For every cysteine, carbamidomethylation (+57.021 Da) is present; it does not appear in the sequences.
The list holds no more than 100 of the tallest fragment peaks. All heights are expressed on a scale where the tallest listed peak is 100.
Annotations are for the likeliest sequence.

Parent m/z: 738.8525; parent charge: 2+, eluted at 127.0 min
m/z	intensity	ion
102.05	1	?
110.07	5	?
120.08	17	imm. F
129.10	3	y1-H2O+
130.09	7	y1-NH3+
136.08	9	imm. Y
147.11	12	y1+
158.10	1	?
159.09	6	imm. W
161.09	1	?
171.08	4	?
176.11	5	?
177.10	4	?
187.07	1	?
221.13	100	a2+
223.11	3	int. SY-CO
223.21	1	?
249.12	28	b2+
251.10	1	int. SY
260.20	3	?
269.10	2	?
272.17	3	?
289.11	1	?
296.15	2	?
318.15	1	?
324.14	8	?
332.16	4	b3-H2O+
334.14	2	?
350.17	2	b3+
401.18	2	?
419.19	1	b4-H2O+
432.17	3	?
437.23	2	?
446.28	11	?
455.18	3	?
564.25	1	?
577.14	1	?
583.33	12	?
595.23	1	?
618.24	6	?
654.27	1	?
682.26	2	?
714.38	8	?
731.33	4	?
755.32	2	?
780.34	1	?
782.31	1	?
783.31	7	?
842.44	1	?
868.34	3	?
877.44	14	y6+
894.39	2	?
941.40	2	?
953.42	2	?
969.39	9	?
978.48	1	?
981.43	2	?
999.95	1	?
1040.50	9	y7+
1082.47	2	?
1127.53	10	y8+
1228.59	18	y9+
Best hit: TFTSYWMQWVK
How sure: near certain, 99%
Modified residues: none | Formula: C72H97N15O17S | Calculated mass: 1475.6908 Da | Share of listed intensity explained: 64% | Cleavages seen: 5 of 10 | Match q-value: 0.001 | Residues whose order the peaks leave open: T1-F2, W6-V10

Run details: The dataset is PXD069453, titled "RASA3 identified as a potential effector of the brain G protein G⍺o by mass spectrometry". Sample source (organism): Mus musculus. The study asks whether activated Gαo directly binds effector proteins in the brain. Gαo complexes were immunopurified from mouse brain lysates pretreated with GDP or GTPγS, with control IgG immunoprecipitations as negative controls, in triplicate, and analysed by LC-MS/MS to find proteins enriched with active Gαo. Experimental condition: material: whole brain lysate immunoprecipitate; treatment: control IgG IP; extract: gel plug in-gel tryptic digest. Enzyme used for proteolysis: trypsin. Instrument = Q Exactive Plus; fragmentation = HCD.